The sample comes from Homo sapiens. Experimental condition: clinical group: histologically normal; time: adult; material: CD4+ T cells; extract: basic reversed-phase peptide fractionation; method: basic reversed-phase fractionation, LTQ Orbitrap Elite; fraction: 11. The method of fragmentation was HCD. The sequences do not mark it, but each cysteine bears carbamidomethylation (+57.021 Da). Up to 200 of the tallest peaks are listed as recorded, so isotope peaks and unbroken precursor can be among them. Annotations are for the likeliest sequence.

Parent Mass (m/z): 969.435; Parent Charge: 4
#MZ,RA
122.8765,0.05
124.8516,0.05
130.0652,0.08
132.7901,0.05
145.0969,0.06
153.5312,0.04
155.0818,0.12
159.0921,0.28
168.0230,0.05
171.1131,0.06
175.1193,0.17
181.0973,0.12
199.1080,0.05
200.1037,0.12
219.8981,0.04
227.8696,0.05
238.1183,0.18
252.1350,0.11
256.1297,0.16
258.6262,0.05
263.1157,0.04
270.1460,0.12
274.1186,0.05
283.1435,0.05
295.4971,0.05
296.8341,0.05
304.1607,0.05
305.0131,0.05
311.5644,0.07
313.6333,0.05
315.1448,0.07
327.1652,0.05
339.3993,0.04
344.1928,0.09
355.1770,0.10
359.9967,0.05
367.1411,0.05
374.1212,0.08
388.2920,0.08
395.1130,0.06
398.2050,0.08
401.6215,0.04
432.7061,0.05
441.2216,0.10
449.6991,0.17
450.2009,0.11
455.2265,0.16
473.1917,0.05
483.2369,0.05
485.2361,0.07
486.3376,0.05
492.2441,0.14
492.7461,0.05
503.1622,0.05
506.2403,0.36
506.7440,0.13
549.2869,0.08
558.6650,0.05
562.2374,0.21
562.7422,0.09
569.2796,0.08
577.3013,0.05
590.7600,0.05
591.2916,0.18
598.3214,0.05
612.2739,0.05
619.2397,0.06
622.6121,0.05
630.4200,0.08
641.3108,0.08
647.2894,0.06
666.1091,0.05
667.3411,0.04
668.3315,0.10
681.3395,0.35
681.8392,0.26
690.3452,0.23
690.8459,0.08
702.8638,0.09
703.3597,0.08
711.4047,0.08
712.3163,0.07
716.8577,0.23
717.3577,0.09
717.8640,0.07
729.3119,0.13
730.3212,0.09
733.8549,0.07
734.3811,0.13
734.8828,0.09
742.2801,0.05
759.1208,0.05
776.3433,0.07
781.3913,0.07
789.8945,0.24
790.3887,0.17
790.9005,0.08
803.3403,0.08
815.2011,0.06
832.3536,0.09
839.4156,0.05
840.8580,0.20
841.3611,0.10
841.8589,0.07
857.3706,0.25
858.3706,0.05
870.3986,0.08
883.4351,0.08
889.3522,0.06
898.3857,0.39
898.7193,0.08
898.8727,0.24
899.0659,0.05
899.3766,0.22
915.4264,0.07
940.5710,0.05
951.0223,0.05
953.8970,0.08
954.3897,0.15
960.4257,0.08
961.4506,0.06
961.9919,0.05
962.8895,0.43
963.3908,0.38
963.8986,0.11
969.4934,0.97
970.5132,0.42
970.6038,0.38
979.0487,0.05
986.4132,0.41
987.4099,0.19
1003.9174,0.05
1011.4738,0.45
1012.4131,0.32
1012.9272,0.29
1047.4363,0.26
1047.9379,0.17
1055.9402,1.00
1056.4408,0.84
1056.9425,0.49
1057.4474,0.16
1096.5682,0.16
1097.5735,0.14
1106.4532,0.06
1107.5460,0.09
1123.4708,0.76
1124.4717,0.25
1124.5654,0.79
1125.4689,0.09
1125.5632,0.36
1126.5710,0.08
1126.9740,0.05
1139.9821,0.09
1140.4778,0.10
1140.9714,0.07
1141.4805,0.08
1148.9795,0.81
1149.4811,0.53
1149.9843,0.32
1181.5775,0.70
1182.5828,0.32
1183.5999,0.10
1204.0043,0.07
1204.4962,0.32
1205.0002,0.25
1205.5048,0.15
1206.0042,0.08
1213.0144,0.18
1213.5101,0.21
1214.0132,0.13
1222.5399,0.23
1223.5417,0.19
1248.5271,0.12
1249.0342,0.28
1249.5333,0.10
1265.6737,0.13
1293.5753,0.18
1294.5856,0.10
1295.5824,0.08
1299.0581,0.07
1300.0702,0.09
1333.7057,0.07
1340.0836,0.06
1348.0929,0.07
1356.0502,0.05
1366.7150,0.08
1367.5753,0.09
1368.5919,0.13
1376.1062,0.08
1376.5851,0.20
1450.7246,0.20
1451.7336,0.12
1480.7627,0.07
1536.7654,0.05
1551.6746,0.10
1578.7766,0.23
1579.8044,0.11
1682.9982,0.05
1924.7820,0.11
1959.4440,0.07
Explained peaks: 155.0818 [b2]; 159.0921 [W immonium]; 171.1131 [internal LG]; 175.1193 [y1]; 181.0973 [internal PT-H2O]; 199.1080 [internal PT]; 200.1037 [internal AQ]; 238.1183 [internal GPT-H2O]; 252.1350 [internal PTA-H2O]; 256.1297 [internal GPT]; 270.1460 [internal PTA]; 274.1186 [internal WS]; 304.1607 [y2]; 315.1448 [internal QW]; 327.1652 [internal GPTA]; 374.1212 [internal EDE]; 398.2050 [internal PTAQ]; 441.2216 [y3]; 449.6991 [b8 2+]; 450.2009 [b8 2+ iso1]; 473.1917 [internal VEDE]; 503.1622 [internal EDEE]; 506.2403 [b9 2+]; 506.7440 [b9 2+ iso1]; 562.2374 [y8 2+]; 562.7422 [y8 2+ iso1]; 569.2796 [y4]; 591.2916 [b11 2+]; 647.2894 [y10 2+]; 681.3395 [b13-H2O 2+]; 681.8392 [b13-H2O 2+ iso1]; 690.3452 [b13 2+]; 690.8459 [b13 2+ iso1]; 716.8577 [b14-H2O 2+]; 717.3577 [b14-H2O 2+ iso1]; 717.8640 [b14-H2O 2+ iso2]; 729.3119 [y5]; 730.3212 [y5 iso1]; 776.3433 [y12 2+]; 789.8945 [b15 2+]; 832.3536 [y13-NH3 2+]; 840.8580 [y13 2+]; 841.3611 [y13 2+ iso1]; 841.8589 [y13 2+ iso2]; 857.3706 [y6]; 858.3706 [y6 iso1]; 870.3986 [a8]; 898.3857 [b8]; 953.8970 [y15-H2O 2+]; 954.3897 [y15-NH3 2+]; 962.8895 [y15 2+]; 963.3908 [y15 2+ iso1]; 963.8986 [y15 2+ iso2]; 986.4132 [y7]; 987.4099 [y7 iso1]; 1003.9174 [y16-NH3 2+]; 1011.4738 [b9]; 1012.4131 [y16 2+]; 1047.4363 [y17-NH3 2+]; 1047.9379 [y17-NH3 2+ iso1]; 1055.9402 [y17 2+]; 1056.4408 [y17 2+ iso1]; 1056.9425 [y17 2+ iso2]; 1057.4474 [y17 2+ iso3]; 1096.5682 [a10]; 1097.5735 [a10 iso1]; 1106.4532 [y8-NH3]; 1107.5460 [b10-NH3]; 1123.4708 [y8]; 1124.4717 [y8 iso1]; 1124.5654 [b10]; 1125.4689 [y8 iso2]; 1125.5632 [b10 iso1]; 1126.5710 [b10 iso2]; 1139.9821 [y18-H2O 2+]; 1140.4778 [y18-H2O 2+ iso1]; 1140.9714 [y18-H2O 2+ iso2]; 1141.4805 [y18-H2O 2+ iso3]; 1148.9795 [y18 2+]; 1149.4811 [y18 2+ iso1]; 1149.9843 [y18 2+ iso2]; 1181.5775 [b11]; 1182.5828 [b11 iso1]; 1204.0043 [y19-H2O 2+]; 1204.4962 [y19-NH3 2+]; 1205.0002 [y19-NH3 2+ iso1]; 1205.5048 [y19-NH3 2+ iso2]; 1206.0042 [y19-NH3 2+ iso3]; 1213.0144 [y19 2+]; 1213.5101 [y19 2+ iso1]; 1214.0132 [y19 2+ iso2]; 1222.5399 [y9]; 1223.5417 [y9 iso1]; 1248.5271 [y20 2+]; 1249.0342 [y20 2+ iso1]; 1249.5333 [y20 2+ iso2]; 1293.5753 [y10]; 1294.5856 [y10 iso1]; 1295.5824 [y10 iso2]; 1299.0581 [y21 2+]; 1367.5753 [y23-NH3 2+]; 1376.1062 [y23 2+]; 1450.7246 [b14]; 1451.7336 [b14 iso1]; 1551.6746 [y12]; 1578.7766 [b15]; 1924.7820 [y15]
Ranked matches: {"PGAEEREELLGPTAQWSVEDEEEAVHEQCQHER": 0.99}
Mods: only the fixed ones
Chemical formula: C161H244N48O62S
Calculated monoisotopic mass: 3873.7136 Da
Cleavages seen: 24 of 32
Observed mass: 3873.711 Da
Order not shown by the fragments: P1-G2, A3-E8, E19-D20